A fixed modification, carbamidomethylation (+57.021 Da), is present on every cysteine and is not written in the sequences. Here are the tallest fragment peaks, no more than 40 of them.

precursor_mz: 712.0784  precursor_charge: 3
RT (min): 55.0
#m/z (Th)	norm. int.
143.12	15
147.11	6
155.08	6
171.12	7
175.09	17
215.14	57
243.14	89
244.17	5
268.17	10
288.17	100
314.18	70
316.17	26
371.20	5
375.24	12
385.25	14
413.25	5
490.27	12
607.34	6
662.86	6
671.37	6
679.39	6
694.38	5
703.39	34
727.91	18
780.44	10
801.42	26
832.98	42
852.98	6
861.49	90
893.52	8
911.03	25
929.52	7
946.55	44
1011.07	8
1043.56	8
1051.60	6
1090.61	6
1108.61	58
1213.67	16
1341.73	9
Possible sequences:
1. LEAVGPILQGLNKPVN(deam)DLSR (prob. 0.80)
2. anything else (prob. 0.20)
Observed mass: 2133.213 Da
Annotated peaks:
143.12,internal AV-CO
155.08,internal GP
171.12,internal AV
215.14,a2
243.14,b2
268.17,internal GPI
314.18,b3
375.24,y3
385.25,a4
413.25,b4
490.27,y4
607.34,y11^2
662.86,y12-NH3^2
671.37,y12^2
727.91,y13^2
801.42,y7
832.98,y15^2
852.98,y16-NH3^2
861.49,y16^2
911.03,y17^2
929.52,y8
946.55,y18^2
1011.07,y19^2
1043.56,y9
1213.67,y11
1341.73,y12

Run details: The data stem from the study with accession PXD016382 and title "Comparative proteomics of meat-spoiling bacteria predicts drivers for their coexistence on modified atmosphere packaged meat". Sample details: material: bacterial cells; medium: meat simulation medium; time: exponential growth phase. The proteins had been digested by trypsin. Instrument: Q Exactive HF-X, HCD.